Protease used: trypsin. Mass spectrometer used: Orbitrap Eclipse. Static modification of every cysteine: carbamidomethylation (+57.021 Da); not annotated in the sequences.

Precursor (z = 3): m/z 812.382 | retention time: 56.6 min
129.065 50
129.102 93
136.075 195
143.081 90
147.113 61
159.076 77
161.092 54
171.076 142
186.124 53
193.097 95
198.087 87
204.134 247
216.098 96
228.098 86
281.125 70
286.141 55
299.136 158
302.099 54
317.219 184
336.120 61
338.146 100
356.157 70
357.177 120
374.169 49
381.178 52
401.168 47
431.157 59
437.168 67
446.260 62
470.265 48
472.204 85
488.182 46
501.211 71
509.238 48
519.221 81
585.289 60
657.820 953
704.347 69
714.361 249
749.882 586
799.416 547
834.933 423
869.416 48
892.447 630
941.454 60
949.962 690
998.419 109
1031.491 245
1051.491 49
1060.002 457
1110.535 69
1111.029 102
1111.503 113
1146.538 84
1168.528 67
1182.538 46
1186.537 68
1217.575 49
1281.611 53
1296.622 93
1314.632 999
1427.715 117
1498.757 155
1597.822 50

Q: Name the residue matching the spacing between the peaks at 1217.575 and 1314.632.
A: A residue mass of 97.053, that of proline (P), matches the observed gap of 97.057.

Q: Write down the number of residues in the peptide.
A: Residues: 25.

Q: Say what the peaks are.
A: y1 +K (147.113); y2 +G (204.134); y3 +L (317.219); y4 +E (446.260); y6 +EE (704.347); y11 (1146.538); y12 +A (1217.575); y13 +P (1314.632); y13++ (657.820); y14 +L (1427.715); y14++ (714.361); y15 +A (1498.757); y15++ (749.882); y16 +V (1597.822); y16++ (799.416); y17++ +A (834.933); y18++ +N(deam) (892.447); y19++ +D (949.962); y20++ +Y (1031.491); y21++ +G (1060.002); y22++ +T (1110.535); b2 +GA (129.065); b3 +S (216.098); b5 +TG (374.169); y1-H2O (129.102); y2-H2O (186.124); y13-H2O (1296.622); y19-NH3++ (941.454); y21-NH3++ (1051.491); b3-H2O (198.087); b4-H2O (299.136); b5-H2O (356.157); b6-H2O (519.221); int(AS) (159.076); int(N(deam)AV) (286.141); int(DN(deam)A) (302.099); int(GYD) (336.120); int(N(deam)AVA) (357.177); int(DN(deam)AV) (401.168); int(TGYD) (437.168); Imm-Y (136.075); y22++ iso1 (1111.029)

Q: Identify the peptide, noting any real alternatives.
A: GASTGYDN(deam)AVALPAGGRGDEEELGK (almost certain)